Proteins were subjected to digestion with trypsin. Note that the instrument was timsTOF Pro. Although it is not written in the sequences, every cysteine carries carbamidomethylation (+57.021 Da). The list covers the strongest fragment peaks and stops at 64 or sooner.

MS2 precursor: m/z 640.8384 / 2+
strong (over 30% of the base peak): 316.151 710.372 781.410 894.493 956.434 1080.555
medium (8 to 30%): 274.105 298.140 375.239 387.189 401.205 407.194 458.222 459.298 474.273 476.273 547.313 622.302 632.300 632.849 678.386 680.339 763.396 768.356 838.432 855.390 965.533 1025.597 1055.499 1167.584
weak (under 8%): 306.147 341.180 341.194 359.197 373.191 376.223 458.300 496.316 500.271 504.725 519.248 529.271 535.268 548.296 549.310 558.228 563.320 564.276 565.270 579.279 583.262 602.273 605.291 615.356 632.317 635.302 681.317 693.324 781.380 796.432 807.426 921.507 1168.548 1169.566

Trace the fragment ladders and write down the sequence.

The precursor sits at m/z 640.8384 with charge 2+, so the neutral mass is 1279.662 Da.

y ladder as read from the C-terminus, with water plus a proton (19.018) as the base:
y? 476.273: +457.255 = a stretch of undetermined residues
y? 547.313: +71.040 = A
y? 710.372: +163.059 = Y
y? 781.410: +71.038 = A
y? 894.493: +113.083 = L/I
y? 965.533: +71.040 = A
y? 1080.555: +115.022 = D
y? 1167.584: +87.029 = S
From: last y ion; to: whole peptide (MH+); difference: 113.09 = L/I

b series, N-terminal residue first, counted from a proton (1.007):
b? 316.151: +315.144 = a stretch of undetermined residues
b? 387.189: +71.038 = A
b? 500.271: +113.082 = L/I

That gives LSDALAYA<gap 457.255>; these steps do not settle the rest. L stands for leucine or isoleucine, which have the same mass.

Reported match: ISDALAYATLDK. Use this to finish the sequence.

Gap 457.255 -> TLDK (457.254)
Calculated mass 1279.666 Da; observed 1279.662 Da.

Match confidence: 99%
Identified fragments: int SDA at 274.105; b3-H2O at 298.140; int AYA at 306.147; b3 at 316.151; b4 at 387.189; int ATLD at 401.205; int AYAT at 407.194; y4 at 476.273; b5 at 500.271; y5 at 547.313; y6 at 710.372; y7-H2O at 763.396; y7 at 781.410; y8 at 894.493; y9 at 965.533; y10 at 1080.555; y11 at 1167.584